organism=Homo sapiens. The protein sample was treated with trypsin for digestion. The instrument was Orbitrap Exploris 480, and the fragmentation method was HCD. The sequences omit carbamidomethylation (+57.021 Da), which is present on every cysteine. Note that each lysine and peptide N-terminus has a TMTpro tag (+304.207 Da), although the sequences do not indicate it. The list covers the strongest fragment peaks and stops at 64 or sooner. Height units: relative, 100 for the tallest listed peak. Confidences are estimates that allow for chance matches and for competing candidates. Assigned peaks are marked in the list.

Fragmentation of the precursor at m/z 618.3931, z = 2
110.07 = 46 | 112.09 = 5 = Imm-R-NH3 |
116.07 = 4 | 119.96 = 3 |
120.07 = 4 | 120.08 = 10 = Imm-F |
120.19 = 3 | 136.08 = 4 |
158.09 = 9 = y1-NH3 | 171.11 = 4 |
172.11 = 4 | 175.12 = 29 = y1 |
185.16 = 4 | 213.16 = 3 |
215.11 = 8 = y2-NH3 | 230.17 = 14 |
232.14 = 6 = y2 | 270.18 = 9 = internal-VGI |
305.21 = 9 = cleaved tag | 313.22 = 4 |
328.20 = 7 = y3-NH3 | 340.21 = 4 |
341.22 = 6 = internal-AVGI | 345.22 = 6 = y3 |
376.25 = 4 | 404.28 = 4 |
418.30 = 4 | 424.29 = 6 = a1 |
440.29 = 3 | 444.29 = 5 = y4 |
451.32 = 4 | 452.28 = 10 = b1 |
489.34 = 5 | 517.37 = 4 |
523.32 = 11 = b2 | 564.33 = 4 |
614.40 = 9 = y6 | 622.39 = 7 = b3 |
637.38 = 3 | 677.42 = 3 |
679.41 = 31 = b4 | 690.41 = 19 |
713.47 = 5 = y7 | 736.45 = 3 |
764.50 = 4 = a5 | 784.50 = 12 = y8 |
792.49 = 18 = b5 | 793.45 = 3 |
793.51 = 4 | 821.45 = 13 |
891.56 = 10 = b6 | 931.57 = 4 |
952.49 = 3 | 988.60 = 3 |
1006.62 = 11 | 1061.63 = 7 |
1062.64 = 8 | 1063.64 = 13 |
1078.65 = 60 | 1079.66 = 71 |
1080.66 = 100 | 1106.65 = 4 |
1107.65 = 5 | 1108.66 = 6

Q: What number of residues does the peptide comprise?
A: Peptide length = 9 residues.

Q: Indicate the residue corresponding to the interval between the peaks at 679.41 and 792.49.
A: Taking the difference yields 113.08, in agreement with leucine or isoleucine (L/I), residue mass 113.08.

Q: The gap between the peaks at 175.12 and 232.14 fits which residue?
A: With a residue mass of 57.02, glycine (G) matches the gap of 57.02.

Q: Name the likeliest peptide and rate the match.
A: {"FAVGIVIGR": "99%"}

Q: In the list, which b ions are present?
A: b1, b2, b3, b4, b5 and b6.